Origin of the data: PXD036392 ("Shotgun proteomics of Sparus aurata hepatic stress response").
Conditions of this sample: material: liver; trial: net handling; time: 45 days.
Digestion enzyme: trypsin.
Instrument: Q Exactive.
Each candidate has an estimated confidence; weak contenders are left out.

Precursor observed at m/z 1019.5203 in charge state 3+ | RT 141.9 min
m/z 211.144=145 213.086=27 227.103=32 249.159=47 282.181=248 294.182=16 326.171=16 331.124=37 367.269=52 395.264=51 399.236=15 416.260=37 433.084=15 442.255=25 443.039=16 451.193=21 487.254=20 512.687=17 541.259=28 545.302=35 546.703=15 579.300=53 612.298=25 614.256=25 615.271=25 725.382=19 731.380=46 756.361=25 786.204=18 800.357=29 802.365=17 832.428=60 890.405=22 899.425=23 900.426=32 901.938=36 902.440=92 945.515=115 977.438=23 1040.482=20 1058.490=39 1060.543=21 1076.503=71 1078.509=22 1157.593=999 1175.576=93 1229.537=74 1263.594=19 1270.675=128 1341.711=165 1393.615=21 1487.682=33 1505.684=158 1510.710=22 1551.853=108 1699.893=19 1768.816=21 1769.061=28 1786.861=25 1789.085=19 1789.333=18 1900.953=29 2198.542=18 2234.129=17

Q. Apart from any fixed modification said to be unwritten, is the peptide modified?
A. No, none.

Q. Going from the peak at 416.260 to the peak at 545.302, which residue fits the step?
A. With a residue mass of 129.043, glutamate (E) matches the gap of 129.042.

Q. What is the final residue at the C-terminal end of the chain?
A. Arginine (R)

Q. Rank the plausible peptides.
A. LYPDHTYSVVSGGEPLAIPDLTWEQLR (98%)

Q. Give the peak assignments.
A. 416.260 -> y3+ +QLR, 545.302 -> y4+ +E, 731.380 -> y5+ +W, 832.428 -> y6+ +T, 945.515 -> y7+ +L, 1060.543 -> y8+ +D, 1157.593 -> y9+ +P, 579.300 -> y9++, 1270.675 -> y10+ +I, 1341.711 -> y11+ +A, 1551.853 -> y13+ +PL, 890.405 -> b7+, 977.438 -> b8+ +S, 1076.503 -> b9+ +V, 1175.576 -> b10+ +V, 1505.684 -> b14+, 1786.861 -> b17+ +PLA, 399.236 -> y3-NH3+, 1058.490 -> b9-H2O+, 1487.682 -> b14-H2O+, 249.159 -> a2+, 211.144 -> int PL, 213.086 -> int PD, 227.103 -> int EP, 282.181 -> int PLA, 326.171 -> int IPD, 331.124 -> int SGGE, 395.264 -> int PLAI, 451.193 -> int PDHT, 614.256 -> int PDHTY

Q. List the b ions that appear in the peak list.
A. b7, b8, b9, b10, b14 and b17.